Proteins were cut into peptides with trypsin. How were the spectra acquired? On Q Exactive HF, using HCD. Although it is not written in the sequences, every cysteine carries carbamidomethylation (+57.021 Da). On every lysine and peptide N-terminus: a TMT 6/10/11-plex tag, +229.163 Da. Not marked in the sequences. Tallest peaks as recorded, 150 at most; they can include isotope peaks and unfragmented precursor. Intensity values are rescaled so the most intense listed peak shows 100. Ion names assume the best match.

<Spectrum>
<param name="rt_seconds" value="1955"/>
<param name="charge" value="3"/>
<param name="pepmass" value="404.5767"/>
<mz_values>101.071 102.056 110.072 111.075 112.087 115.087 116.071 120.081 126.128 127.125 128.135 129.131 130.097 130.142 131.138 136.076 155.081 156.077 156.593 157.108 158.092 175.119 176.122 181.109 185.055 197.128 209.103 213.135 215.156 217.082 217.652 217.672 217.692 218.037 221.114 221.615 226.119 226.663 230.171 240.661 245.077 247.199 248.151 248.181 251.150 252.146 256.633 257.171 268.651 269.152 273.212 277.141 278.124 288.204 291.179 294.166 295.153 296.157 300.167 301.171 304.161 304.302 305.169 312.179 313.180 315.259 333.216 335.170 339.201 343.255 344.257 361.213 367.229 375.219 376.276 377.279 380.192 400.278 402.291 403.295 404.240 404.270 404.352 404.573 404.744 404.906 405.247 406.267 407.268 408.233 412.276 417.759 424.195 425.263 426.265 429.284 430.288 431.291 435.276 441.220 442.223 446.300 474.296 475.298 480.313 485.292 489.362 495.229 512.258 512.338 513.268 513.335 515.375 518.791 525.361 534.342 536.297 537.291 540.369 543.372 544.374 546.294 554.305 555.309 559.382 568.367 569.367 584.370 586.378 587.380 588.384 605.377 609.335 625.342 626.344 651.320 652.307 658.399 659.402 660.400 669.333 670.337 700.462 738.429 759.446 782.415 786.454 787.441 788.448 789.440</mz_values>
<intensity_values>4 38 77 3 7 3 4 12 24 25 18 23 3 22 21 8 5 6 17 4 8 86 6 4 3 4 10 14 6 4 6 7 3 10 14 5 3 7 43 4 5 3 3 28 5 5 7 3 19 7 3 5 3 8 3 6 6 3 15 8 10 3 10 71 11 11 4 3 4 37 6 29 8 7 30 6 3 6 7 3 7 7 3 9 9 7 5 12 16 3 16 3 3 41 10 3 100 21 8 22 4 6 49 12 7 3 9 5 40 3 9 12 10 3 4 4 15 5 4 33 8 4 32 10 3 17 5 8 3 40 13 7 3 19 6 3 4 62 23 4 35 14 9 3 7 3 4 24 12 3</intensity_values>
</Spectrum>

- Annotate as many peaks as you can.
    175.12 y1
  304.16 y2
  441.22 y3
  221.11 y3(2+)
  512.26 y4
  256.63 y4(2+)
  625.34 y5
  738.43 y6
  361.21 b1
  474.30 b2
  587.38 b3
  700.46 b4
  157.11 y1-H2O
  158.09 y1-NH3
  424.20 y3-NH3
  495.23 y4-NH3
  333.22 a1
  446.30 a2
  559.38 a3
  404.57 parent(3+)
  102.06 imm(E)
  110.07 imm(H)
  112.09 imm(R-NH3)
  230.17 tag ion
  126.13 tag reporter
  127.13 tag reporter
  128.14 tag reporter
  129.13 tag reporter
  130.14 tag reporter
  131.14 tag reporter
  111.08 imm(H) M+1
  176.12 y1 M+1
  221.62 y3(2+) M+1
  404.91 parent(3+) M+1
  442.22 y3 M+1
  475.30 b2 M+1
  588.38 b3 M+1
  626.34 y5 M+1

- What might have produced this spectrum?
  MILLAHER
Est. probability: 99%
Looks chimeric with: LSLDELHR/3 at m/z 404.57, with y2 312.18, y3 425.26, b2 430.29, b3 543.37, y4 554.31, b4 658.40, y5 669.33, y6 782.42, b5 787.44